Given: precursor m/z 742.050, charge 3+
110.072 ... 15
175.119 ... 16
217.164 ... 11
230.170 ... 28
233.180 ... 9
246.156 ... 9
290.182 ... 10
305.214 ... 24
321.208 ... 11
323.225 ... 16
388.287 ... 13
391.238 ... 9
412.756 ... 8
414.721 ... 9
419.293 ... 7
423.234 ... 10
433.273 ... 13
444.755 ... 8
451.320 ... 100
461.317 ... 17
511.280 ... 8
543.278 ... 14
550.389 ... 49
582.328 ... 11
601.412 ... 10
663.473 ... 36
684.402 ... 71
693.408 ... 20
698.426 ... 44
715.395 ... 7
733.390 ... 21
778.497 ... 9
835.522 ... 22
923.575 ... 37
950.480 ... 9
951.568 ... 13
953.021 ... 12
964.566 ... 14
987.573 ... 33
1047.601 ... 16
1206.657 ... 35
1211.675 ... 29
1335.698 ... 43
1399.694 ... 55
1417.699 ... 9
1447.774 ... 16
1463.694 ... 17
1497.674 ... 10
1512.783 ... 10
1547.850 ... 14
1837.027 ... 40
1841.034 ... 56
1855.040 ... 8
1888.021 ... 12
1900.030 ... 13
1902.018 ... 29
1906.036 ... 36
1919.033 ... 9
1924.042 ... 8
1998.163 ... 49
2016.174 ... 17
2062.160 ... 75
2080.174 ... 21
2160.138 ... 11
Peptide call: (tmtpro)-RPAS(ph)M(ox)AVM(ox)EGDLVK(tmtpro) [confident]
Mods: a TMTpro tag on the N-terminus, phosphorylation on S4, oxidation on M5, oxidation on M8 and a TMTpro tag on K14
Elemental formula: C79[13C]14H161N20[15N]4O31PS2
Matched intensity: 27%
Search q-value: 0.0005
Protein match: Rho GTPase-activating protein 17 (ARHGAP17, Q68EM7)
Species: Homo sapiens
Precursor neutral mass: 2223.128 Da
Fragment assignments:
* 451.320 = y1+
* 550.389 = y2+
* 663.473 = y3+
* 778.497 = y4+
* 835.522 = y5+
* 964.566 = y6+
* 461.317 = b1+
* 1047.601 = y7-CH4SO+
* 698.426 = b4-H3PO4+
* 423.234 = b5-H3PO4++
* 950.480 = b6-CH4SO+
* 1463.694 = b11-H3PO4+
* 1497.674 = b11-CH4SO+
* 601.412 = a3+
* 305.214 = cleaved tag

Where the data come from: The biological source of the sample is Homo sapiens. Sample details: material: left ventricular myocardium. Peptides were generated by digestion with trypsin. Spectra from Q Exactive HF-X. Where isotope peaks gave a fragment's charge, it was converted to its singly charged m/z.